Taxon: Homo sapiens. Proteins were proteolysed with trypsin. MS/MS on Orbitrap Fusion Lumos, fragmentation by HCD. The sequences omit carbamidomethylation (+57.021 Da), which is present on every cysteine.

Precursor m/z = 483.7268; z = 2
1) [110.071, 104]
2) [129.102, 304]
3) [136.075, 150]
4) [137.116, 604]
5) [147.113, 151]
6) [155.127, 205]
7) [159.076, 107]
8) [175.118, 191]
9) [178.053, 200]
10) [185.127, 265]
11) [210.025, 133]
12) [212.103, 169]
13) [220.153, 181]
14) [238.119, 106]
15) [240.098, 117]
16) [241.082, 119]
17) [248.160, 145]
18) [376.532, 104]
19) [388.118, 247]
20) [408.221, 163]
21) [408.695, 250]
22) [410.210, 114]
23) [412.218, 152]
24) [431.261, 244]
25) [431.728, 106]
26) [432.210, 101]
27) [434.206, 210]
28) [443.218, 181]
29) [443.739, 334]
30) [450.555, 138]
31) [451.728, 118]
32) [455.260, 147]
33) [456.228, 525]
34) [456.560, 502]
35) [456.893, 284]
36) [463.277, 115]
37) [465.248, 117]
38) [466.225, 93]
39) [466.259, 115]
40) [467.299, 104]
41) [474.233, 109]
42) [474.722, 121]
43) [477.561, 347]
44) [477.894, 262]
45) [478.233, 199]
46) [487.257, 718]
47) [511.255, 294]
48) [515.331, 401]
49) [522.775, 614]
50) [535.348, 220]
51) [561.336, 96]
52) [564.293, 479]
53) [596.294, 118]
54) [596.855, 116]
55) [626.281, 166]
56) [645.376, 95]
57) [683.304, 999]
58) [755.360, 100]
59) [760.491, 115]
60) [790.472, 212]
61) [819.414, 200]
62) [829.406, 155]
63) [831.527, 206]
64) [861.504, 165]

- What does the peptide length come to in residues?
  Length: 7 residues.

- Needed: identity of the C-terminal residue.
  R, arginine.

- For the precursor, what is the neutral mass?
  By the relation M = (m/z − 1.00728) × 2, M is 965.439 Da.

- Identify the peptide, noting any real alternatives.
  M[+15.9949]K[+8.0142]GDYYR[+10.0083]
Confidence: almost certain
Lower-ranked matches: none

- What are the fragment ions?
  136.075,imm. Y
185.127,y1
220.153,b2-CH4SO
410.210,y6++
451.728,parent-CH4SO++
474.722,parent-H2O++
511.255,y3
626.281,y4
683.304,y5
819.414,y6